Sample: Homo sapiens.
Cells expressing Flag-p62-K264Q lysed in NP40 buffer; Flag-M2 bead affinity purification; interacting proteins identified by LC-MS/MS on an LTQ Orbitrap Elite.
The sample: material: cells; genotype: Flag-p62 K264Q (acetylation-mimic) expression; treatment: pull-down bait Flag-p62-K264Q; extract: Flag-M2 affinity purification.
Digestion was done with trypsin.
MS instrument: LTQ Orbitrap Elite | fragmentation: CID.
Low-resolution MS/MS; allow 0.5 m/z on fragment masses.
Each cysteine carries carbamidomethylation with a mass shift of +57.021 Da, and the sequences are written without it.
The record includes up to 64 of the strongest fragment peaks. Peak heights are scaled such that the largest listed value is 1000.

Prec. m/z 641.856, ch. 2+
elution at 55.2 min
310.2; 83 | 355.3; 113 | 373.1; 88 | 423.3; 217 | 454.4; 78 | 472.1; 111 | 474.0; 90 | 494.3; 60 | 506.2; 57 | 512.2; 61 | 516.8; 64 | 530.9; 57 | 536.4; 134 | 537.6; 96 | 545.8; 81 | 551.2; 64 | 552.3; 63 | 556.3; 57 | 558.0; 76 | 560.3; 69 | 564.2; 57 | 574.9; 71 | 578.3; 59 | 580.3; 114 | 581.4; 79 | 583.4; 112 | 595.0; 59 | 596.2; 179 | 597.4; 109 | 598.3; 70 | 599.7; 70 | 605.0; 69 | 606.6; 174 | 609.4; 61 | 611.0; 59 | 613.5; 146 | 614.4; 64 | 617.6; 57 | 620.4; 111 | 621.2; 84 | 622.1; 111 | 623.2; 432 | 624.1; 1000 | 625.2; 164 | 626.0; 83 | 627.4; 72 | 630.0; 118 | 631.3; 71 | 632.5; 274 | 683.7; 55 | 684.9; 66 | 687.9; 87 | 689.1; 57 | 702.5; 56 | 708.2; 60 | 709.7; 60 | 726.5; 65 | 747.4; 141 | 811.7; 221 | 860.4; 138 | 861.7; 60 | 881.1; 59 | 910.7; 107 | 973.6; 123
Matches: {"[Formyl]-SGSLVQFLLYK": "possible, 60%", "SGS[Formyl]LVQFLLYK": "unlikely, 15%", "S[Formyl]GSLVQFLLYK": "unlikely, 5%"}
Precursor neutral mass: 1281.697 Da
Explained peaks under the best match: [(423.3, "y3"), (747.4, "b7"), (860.4, "b8"), (536.4, "y4"), (973.6, "b9"), (472.1, "b5"), (373.1, "b4"), (310.2, "y2")]